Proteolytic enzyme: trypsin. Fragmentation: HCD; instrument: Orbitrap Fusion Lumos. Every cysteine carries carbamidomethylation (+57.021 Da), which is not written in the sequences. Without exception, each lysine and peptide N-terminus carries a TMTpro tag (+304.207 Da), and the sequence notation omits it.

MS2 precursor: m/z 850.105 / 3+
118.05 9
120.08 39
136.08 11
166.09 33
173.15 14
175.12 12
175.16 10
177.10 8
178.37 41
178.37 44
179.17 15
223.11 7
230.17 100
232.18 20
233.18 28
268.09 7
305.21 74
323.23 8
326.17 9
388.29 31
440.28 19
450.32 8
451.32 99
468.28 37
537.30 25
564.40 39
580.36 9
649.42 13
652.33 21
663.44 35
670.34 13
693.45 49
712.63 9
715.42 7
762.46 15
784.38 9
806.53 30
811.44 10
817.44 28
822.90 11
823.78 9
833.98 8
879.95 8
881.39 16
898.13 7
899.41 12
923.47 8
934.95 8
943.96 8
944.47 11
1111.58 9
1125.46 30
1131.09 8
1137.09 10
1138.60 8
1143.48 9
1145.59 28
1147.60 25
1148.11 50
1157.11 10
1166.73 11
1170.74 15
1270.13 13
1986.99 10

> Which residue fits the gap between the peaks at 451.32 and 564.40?
The peaks are 113.08 apart, matching leucine or isoleucine (L/I) with residue mass 113.08.

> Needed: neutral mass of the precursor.
2547.293 Da, found by subtracting 1.00728 from the m/z and multiplying the difference by 3.

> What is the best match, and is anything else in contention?
#1 YSDNDEDS[Phospho]KIELK, probable, 90%
#2 YS[Phospho]DNDEDSKIELK, unlikely, 10%

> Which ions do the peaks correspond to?
451.32 is y1, 564.40 is y2, 693.45 is y3, 806.53 is y4, 468.28 is b1, 670.34 is b3, 784.38 is b4, 899.41 is b5, 1143.48 is b7, 833.98 is y9-H3PO4++, 537.30 is b2-H2O, 652.33 is b3-H2O, 881.39 is b5-H2O, 1125.46 is b7-H2O, 822.90 is b9-H3PO4++, 943.96 is b11-H3PO4++, 440.28 is a1, 817.44 is p-H3PO4+++, 136.08 is imm(Y), 305.21 is cleaved tag, 944.47 is b11-H3PO4++ iso1

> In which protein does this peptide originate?
Lamina-associated polypeptide 2, isoforms beta/delta/epsilon/gamma (Tmpo, Q61029), residues 182 to 194.

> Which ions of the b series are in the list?
b1, b3, b4, b5 and b7.